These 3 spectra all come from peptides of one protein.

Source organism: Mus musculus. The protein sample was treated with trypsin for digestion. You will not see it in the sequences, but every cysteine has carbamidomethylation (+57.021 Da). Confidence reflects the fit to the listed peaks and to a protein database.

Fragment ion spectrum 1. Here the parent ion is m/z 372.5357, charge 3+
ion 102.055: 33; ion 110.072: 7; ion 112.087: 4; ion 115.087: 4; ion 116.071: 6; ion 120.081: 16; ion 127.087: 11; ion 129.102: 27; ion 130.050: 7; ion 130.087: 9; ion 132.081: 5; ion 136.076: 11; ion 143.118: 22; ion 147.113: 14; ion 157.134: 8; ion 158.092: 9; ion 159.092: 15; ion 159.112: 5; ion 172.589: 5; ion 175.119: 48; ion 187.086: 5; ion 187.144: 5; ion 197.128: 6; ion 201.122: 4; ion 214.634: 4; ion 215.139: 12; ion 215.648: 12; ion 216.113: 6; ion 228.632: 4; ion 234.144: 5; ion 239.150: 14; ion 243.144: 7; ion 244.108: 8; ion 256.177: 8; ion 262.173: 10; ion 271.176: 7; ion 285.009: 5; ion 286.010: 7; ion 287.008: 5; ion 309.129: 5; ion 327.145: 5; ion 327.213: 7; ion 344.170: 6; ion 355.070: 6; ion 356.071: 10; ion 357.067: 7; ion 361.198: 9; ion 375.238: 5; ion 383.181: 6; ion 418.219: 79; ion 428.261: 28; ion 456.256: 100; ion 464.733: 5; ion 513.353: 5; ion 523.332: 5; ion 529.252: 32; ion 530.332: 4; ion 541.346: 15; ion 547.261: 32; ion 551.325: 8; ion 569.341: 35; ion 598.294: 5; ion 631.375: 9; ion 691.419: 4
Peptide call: VRAELEGWR
Estimated confidence: confident, 99%
Other contenders: n/a
Annotation:
ion	m/z
y1	175.119
y2	361.198
y3	418.219
y4	547.261
b2	256.177
b3	327.213
b4	456.256
b4^2	228.632
b5	569.341
y1-17	158.092
y2-17	344.170
y2-17^2	172.589
y4-18	529.252
b2-17	239.150
b2-17^2	120.081
b5-18	551.325
a4	428.261
a5	541.346
int(GW-28)	216.113
int(GW)	244.108
immonium E	102.055
immonium R-17	112.087
immonium W	159.092

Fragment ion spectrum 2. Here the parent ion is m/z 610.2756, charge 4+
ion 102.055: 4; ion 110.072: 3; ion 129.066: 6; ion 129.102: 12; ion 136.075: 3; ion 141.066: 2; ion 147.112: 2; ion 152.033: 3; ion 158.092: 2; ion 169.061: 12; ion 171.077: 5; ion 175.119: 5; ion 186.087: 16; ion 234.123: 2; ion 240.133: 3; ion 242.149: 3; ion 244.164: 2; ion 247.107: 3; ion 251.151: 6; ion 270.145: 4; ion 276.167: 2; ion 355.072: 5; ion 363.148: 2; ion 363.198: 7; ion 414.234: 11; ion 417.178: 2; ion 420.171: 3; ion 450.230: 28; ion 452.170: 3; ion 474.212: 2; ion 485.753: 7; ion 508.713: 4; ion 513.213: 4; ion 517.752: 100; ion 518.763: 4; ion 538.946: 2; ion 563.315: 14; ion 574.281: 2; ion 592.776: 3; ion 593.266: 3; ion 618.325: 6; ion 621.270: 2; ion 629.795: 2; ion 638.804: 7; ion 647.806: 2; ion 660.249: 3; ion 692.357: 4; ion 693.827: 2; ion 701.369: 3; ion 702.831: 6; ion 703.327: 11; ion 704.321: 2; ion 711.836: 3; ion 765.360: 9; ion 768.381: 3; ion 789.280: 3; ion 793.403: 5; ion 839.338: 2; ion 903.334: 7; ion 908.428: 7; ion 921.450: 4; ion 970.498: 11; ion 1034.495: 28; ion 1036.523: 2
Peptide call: LHM[Oxidation]DM[Oxidation]ENLQEEKDTEISSTR
Estimated confidence: confident, 99%
Other contenders: n/a
Annotation:
ion	m/z
y1	175.119
y2	276.167
y3	363.198
y4	450.230
y5	563.315
y6	692.357
y7	793.403
y8	908.428
y9	1036.523
y9^2	518.763
y11^2	647.806
y12^2	711.836
y13^2	768.381
b2	251.151
b4	513.213
b5	660.249
b6	789.280
b7	903.334
b7^2	452.170
b8^2	508.713
y1-17	158.092
y10-18^2	574.281
y11-18^2	638.804
y12-18^2	702.831
y12-17^2	703.327
b7-64	839.338
immonium E	102.055
immonium H	110.072

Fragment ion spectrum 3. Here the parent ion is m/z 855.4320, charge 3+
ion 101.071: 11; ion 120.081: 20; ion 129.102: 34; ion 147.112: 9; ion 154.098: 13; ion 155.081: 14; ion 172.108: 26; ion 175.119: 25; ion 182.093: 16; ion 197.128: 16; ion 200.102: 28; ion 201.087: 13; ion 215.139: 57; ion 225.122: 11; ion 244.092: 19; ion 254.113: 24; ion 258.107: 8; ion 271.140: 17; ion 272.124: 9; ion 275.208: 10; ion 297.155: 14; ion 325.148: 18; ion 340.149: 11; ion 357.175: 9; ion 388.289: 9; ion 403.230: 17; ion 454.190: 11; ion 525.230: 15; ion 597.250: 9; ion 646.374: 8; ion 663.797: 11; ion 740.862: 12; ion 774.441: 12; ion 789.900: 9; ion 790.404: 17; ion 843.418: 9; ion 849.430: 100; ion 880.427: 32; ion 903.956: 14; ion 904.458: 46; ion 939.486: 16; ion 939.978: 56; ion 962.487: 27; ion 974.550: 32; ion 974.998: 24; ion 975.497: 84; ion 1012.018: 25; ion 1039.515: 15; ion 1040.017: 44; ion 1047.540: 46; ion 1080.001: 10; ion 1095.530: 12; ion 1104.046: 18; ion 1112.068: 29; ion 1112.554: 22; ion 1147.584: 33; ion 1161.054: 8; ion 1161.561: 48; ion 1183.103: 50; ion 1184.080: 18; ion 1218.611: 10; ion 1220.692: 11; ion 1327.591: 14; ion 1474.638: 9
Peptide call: QAAAEAVSERDTDFVSLQEELKK
Estimated confidence: confident, 99%
Other contenders: n/a
Annotation:
ion	m/z
y1	147.112
y2	275.208
y3	388.289
y5	646.374
y6	774.441
y8	974.550
y10	1220.692
y16^2	962.487
y17^2	1012.018
y18^2	1047.540
y19^2	1112.068
y20^2	1147.584
y21^2	1183.103
y22^2	1218.611
b2	200.102
b3	271.140
y1-18	129.102
b2-18	182.093
b3-17	254.113
b4-17	325.148
b5-17	454.190
b6-17	525.230
b13-17	1327.591
b13-18^2	663.797
b14-17	1474.638
b20-18^2	1080.001
a1	101.071
a2	172.108
parent-18^3	849.430
int(AE)	201.087
int(QE)	258.107
int(AAE)	272.124
immonium F	120.081

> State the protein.
Sarcolemmal membrane-associated protein (Slmap, Q3URD3).

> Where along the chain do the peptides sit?
LHMDMENLQEEKDTEISSTR (572-591), QAAAEAVSERDTDFVSLQEELKK (606-628), VRAELEGWR (629-637).

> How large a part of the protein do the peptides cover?
Residue count: 52 covered of 845 total (6%).